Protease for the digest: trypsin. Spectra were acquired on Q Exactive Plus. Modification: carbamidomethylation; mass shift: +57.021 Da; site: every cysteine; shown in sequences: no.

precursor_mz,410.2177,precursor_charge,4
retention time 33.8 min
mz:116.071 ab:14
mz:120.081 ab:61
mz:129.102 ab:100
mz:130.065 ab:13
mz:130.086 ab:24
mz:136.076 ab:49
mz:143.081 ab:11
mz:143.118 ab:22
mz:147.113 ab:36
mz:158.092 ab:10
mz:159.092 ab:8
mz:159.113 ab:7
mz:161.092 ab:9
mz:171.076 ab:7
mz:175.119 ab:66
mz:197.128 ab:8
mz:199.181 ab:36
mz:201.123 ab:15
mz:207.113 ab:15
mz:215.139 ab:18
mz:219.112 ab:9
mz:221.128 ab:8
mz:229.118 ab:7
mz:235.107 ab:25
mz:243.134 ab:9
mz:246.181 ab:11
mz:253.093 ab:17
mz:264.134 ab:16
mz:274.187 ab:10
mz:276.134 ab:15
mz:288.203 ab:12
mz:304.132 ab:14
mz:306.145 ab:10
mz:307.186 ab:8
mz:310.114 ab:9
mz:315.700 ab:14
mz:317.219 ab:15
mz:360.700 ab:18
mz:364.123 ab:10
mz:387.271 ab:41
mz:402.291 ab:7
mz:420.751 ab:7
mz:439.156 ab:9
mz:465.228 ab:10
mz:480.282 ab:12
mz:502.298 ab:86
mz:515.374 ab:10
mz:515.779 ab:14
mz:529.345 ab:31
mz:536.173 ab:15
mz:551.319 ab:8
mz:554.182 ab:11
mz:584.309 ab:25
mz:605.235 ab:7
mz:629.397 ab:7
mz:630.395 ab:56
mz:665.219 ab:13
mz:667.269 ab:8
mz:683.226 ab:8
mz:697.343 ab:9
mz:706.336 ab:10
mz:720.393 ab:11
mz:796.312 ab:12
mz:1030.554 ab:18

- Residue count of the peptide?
  Its length is 14 residues.

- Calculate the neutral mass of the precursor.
  Evaluating 4 × (m/z − 1.00728) gives 1636.842 Da.

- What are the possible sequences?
  LLEDHGDEVKDLVR
Confidence in the match: high

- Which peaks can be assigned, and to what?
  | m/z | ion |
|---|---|
| 175.119 | y1 |
| 274.187 | y2 |
| 387.271 | y3 |
| 502.298 | y4 |
| 630.395 | y5 |
| 315.700 | y5(2+) |
| 1030.554 | y9 |
| 515.779 | y9(2+) |
| 584.309 | y10(2+) |
| 158.092 | y1-NH3 |
| 307.186 | y5-NH3(2+) |
| 420.751 | y7-H2O(2+) |
| 697.343 | y12-H2O(2+) |
| 199.181 | a2 |
| 310.114 | DHG internal |
| 439.156 | EDHG internal |

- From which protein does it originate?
  inorganic diphosphatase (PTTT1_LOCUS26757, A0A8J9X4N7), residues 105 to 118.